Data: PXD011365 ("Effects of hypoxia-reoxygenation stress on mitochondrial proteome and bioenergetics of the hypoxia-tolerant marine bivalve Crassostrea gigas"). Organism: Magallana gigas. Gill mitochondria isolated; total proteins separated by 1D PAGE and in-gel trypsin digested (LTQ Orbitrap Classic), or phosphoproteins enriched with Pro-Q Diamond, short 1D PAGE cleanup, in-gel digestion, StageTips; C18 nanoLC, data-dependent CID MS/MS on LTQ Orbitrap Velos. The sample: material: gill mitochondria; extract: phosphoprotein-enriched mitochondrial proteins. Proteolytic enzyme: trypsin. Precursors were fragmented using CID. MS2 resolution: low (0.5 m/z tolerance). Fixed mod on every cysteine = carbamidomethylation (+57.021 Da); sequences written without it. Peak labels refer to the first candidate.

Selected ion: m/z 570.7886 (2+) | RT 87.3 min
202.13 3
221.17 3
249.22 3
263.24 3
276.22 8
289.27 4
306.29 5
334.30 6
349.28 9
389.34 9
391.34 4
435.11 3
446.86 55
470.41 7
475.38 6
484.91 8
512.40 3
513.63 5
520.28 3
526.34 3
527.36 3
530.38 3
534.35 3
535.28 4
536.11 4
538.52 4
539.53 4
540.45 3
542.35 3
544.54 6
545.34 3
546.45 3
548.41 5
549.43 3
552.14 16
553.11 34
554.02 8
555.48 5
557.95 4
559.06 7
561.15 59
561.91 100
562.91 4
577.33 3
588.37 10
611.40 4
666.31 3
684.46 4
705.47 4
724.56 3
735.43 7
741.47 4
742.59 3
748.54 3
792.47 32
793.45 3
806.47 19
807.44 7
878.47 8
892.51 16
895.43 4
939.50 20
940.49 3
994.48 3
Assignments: 202.13: b2 | 349.28: b3 | 389.34: b4-NH3 | 475.38: y4 | 535.28: b5-H2O | 553.11: b5 | 554.02: b5 M+1 | 561.91: precursor-H2O(2+) | 588.37: y5 | 666.31: b6 | 735.43: y6 | 792.47: y7 | 793.45: y7 M+1 | 878.47: b8-NH3 | 895.43: b8 | 939.50: y8 | 940.49: y8 M+1 | 994.48: b9
Proposed peptide: NSFGFINDVK (confidence 99%)
Modified residues: none
Elemental formula: C52H77N13O16
Error: +1.3 ppm
Matched intensity: 44%
Bond coverage: 7 of 9
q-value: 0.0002
From protein: Methyltransferase FkbM domain-containing protein (A0A8W8JT30)
Species: Magallana gigas
Precursor neutral mass: 1139.563 Da
Residues whose order the peaks leave open: N1-S2, N7-D8